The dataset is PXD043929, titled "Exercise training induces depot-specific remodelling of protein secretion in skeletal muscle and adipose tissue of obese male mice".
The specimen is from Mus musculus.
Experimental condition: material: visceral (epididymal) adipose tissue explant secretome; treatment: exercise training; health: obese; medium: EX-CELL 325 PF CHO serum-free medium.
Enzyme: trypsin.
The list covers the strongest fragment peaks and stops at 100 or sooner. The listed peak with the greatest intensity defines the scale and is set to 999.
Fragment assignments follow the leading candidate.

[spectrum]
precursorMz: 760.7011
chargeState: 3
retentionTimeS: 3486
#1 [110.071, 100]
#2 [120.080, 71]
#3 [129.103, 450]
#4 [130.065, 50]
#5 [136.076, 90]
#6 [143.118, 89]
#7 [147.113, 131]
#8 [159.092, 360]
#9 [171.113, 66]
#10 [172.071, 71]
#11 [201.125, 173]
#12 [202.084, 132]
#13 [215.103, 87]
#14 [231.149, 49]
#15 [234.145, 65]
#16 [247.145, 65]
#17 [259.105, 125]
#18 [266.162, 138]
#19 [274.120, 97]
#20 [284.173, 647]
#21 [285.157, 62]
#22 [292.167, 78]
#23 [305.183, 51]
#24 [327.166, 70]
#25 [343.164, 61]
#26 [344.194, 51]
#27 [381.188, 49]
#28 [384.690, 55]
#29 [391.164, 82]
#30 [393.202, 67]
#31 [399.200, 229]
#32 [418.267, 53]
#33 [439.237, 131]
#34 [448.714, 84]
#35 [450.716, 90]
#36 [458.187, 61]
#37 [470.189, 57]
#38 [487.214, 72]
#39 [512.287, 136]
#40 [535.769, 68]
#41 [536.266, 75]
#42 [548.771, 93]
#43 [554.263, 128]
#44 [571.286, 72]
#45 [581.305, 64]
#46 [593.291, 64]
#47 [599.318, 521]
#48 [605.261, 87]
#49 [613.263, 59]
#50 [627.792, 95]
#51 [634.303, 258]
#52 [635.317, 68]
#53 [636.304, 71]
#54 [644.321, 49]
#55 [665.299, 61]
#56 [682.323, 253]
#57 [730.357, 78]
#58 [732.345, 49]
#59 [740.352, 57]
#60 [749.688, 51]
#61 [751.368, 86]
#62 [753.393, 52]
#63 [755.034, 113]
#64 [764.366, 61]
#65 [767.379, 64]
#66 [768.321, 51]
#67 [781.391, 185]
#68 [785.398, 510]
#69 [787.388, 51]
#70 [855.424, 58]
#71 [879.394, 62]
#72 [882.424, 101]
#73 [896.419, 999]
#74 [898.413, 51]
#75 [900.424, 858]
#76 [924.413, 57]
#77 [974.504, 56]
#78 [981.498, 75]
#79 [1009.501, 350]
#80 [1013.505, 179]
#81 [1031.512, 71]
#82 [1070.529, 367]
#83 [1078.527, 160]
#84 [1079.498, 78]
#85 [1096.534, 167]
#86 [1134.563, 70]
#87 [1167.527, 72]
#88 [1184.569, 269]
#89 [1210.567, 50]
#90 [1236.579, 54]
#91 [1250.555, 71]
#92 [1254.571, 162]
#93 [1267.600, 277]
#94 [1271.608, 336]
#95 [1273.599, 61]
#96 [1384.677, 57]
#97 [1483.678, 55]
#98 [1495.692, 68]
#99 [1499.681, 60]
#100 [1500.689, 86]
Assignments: 147.113 (y1); 284.173 (y2); 399.200 (y3); 512.287 (y4); 599.318 (y5); 785.398 (y6); 393.202 (y6^2); 900.424 (y7); 450.716 (y7^2); 1013.505 (y8); 1070.529 (y9); 535.769 (y9^2); 1184.569 (y10); 1271.608 (y11); 636.304 (y11^2); 292.167 (b2); 439.237 (b3); 554.263 (b4); 682.323 (b5); 781.391 (b6); 896.419 (b7); 448.714 (b7^2); 1009.501 (b8); 1096.534 (b9); 548.771 (b9^2); 1267.600 (b11); 634.303 (b11^2); 129.103 (y1-H2O); 266.162 (y2-H2O); 381.188 (y3-H2O); 581.305 (y5-H2O); 767.379 (y6-H2O); 384.690 (y6-NH3^2); 1254.571 (y11-NH3); 627.792 (y11-NH3^2); 665.299 (b5-NH3); 764.366 (b6-NH3); 879.394 (b7-NH3); 1078.527 (b9-H2O); 1079.498 (b9-NH3); 753.393 (a6); 755.034 (parent-NH3^3); 143.118 (internal-GL-CO); 171.113 (internal-GL); 172.071 (internal-NG); 201.125 (internal-IS); 202.084 (internal-SN); 215.103 (internal-VD); 259.105 (internal-SNG); 274.120 (internal-WS); 285.157 (internal-NGL); 343.164 (internal-DQV); 391.164 (internal-FDQ); 458.187 (internal-DQVD); 110.071 (imm(H)); 120.080 (imm(F)); 136.076 (imm(Y)); 159.092 (imm(W))
Top candidate: KYFDQVDISNGLDWSLDHK (confidence 0.99)
Mods: none
Theoretical neutral mass: 2279.0859 Da
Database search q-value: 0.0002
Source protein: Regucalcin (Rgn, Q64374)